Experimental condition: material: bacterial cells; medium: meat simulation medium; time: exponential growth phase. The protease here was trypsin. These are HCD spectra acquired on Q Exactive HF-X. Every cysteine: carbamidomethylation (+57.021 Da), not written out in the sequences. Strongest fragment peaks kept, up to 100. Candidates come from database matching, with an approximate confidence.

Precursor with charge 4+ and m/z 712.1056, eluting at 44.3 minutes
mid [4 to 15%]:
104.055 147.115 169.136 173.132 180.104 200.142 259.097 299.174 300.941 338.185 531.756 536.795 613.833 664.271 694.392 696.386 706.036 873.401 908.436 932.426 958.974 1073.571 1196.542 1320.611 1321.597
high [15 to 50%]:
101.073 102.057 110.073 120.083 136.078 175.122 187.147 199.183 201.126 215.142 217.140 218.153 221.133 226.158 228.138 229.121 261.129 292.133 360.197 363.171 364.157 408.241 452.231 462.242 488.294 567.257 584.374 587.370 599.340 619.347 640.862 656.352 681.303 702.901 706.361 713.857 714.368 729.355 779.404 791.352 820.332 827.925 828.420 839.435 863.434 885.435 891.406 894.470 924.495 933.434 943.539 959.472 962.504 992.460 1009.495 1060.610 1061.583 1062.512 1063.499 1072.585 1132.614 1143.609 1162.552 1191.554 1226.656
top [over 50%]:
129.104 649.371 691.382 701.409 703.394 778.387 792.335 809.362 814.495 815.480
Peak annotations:
y2+ +KA: 218.153
y13++: 656.352
y14++ +D: 713.857
y15++ +E: 778.387
y16++ +V: 827.925
y17++ +D: 885.435
y18++ +F: 958.974
y19++ +T: 1009.495
y20+++ +V: 706.361
b2+ +TL: 215.142
b7+: 729.355
b8+ +V: 828.420
y2-H2O+: 200.142
y2-NH3+: 201.126
b20-H2O++: 1063.499
a2+: 187.147
Imm-Q: 101.073
Imm-E: 102.057
Imm-F: 120.083
y18++ iso1: 959.472
Hits: {"TLEEGQAVTFDVEDGNRGPQAANVEKA": 0.90}
Intensity explained: 21%
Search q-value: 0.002
From protein: Cold-shock protein (RAK27_16310, A0AAW9K9G6)
Protein's organism: Carnobacterium maltaromaticum
Order not fixed by the main ion series: T1-L2, E3-A7, G15-E25, K26-A27